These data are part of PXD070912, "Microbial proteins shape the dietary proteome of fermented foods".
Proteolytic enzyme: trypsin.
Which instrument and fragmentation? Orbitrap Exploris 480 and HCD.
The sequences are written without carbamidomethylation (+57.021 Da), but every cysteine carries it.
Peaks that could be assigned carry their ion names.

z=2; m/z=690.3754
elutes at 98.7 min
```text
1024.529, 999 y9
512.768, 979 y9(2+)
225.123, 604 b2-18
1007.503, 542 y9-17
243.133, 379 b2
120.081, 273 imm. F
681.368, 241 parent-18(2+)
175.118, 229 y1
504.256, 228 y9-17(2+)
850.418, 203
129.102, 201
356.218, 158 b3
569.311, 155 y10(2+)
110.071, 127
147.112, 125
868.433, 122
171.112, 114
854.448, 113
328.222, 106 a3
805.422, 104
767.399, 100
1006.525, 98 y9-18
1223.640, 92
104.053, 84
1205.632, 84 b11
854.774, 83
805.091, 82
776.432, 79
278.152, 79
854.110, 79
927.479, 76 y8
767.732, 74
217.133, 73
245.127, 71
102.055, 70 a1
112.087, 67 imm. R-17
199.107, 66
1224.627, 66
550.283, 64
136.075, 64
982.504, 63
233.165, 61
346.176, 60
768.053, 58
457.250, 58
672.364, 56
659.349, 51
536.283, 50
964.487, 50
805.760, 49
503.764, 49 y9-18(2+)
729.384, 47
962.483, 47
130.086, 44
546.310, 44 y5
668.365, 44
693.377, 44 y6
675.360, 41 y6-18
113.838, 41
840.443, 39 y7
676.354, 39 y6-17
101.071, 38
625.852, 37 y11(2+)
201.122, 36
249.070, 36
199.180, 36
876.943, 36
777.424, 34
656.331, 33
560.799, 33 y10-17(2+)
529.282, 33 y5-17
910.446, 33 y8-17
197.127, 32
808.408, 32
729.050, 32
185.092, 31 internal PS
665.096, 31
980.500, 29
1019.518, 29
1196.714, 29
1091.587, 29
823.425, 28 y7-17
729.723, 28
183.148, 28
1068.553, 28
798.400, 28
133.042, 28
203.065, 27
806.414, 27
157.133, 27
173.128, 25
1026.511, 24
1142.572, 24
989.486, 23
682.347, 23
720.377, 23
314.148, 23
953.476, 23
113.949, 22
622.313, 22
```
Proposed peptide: [Acetyl]-SLIPSFFGTGRR [secure]
Molecular formula: C63H98N18O17
Theoretical neutral mass: 1378.7357 Da
Error: +0.4 ppm
Share of listed intensity explained: 59%
Bond coverage: 8 of 11
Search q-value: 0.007
Order taken from the database: G8-R11